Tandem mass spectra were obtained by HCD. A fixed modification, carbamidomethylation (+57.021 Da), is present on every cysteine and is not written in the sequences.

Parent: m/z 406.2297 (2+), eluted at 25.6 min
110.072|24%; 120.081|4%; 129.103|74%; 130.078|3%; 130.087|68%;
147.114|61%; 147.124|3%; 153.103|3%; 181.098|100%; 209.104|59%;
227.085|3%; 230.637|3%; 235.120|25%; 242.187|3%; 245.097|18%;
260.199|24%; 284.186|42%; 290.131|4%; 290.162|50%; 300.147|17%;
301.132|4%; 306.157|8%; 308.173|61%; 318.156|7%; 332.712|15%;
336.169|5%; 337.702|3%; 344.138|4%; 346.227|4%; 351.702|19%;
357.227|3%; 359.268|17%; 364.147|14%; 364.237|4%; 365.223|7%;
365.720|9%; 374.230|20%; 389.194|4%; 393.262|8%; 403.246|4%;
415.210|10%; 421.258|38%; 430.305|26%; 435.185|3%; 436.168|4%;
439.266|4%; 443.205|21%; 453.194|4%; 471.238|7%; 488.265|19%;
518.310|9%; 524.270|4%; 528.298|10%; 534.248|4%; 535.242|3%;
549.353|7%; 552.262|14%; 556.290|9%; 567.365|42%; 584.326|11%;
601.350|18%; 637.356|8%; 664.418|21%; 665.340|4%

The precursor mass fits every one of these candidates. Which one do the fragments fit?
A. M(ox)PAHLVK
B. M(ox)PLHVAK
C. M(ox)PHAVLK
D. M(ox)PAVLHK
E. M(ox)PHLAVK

The answer is C.

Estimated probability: 99%
Peak annotations:
| m/z | ion |
|---|---|
| 110.072 | imm(H) |
| 129.103 | y1-18 |
| 130.087 | y1-17 |
| 147.114 | y1 |
| 181.098 | b2-64 |
| 227.085 | b2-18 |
| 242.187 | y2-18 |
| 245.097 | b2 |
| 260.199 | y2 |
| 284.186 | y5^2 |
| 306.157 | int(PHA) |
| 308.173 | int(HAV) |
| 318.156 | b3-64 |
| 332.712 | y6^2 |
| 359.268 | y3 |
| 364.147 | b3-18 |
| 374.230 | p-64^2 |
| 389.194 | b4-64 |
| 421.258 | int(HAVL) |
| 430.305 | y4 |
| 435.185 | b4-18 |
| 453.194 | b4 |
| 488.265 | b5-64 |
| 518.310 | int(PHAVL) |
| 524.270 | a5 |
| 534.248 | b5-18 |
| 552.262 | b5 |
| 567.365 | y5 |
| 601.350 | b6-64 |
| 664.418 | y6 |